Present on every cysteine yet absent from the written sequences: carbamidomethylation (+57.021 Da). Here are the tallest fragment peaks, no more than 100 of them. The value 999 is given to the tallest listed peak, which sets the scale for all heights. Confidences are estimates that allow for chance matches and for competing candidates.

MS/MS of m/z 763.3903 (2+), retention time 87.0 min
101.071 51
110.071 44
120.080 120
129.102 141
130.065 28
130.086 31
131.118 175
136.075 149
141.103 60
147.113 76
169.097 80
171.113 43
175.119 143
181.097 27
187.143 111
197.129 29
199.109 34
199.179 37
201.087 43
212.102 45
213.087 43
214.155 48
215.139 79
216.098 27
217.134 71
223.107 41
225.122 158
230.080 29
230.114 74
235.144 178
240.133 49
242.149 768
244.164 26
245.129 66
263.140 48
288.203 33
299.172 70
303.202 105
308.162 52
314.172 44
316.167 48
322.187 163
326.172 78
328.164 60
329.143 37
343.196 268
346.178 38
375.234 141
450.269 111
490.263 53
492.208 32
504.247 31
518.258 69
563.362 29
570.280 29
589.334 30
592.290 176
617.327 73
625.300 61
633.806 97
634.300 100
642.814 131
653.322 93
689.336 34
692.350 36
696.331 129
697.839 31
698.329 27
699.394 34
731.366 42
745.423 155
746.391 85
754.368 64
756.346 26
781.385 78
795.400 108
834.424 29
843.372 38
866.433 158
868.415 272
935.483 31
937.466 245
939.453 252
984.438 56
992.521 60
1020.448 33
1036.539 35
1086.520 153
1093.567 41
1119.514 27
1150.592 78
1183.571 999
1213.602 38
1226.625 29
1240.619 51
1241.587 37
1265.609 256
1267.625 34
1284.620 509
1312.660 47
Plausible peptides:
1. IQTPFASQYDSLR - 0.50
2. LQTPFASQYDSLR - 0.50
Leucine and isoleucine cannot be told apart here.
Observed mass: 1524.766 Da
Matched peaks, assuming the first: 101.07 Imm-Q, 120.08 Imm-F, 136.08 Imm-Y, 171.11 internal-TP-CO, 175.12 y1, 181.10 internal-TP-H2O, 199.11 internal-TP, 212.10 internal-QT-H2O, 214.16 a2, 216.10 internal-SQ, 217.13 internal-PF-CO, 225.12 b2-NH3, 230.11 internal-QT, 242.15 b2, 245.13 internal-PF, 288.20 y2, 316.17 internal-PFA, 326.17 b3-NH3, 328.16 internal-TPF-H2O, 343.20 b3, 346.18 internal-TPF, 375.23 y3, 490.26 y4, 592.29 y10(2+), 633.81 y11-H2O(2+), 634.30 y11-NH3(2+), 642.81 y11(2+), 653.32 y5, 697.84 y12-H2O(2+), 698.33 y12-NH3(2+), 781.39 y6, 868.42 y7, 939.45 y8, 1086.52 y9, 1183.57 y10, 1284.62 y11

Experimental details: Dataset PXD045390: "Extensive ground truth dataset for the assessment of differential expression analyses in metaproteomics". Enzyme used for proteolysis: trypsin. MS/MS on Orbitrap Exploris 480, fragmentation by HCD.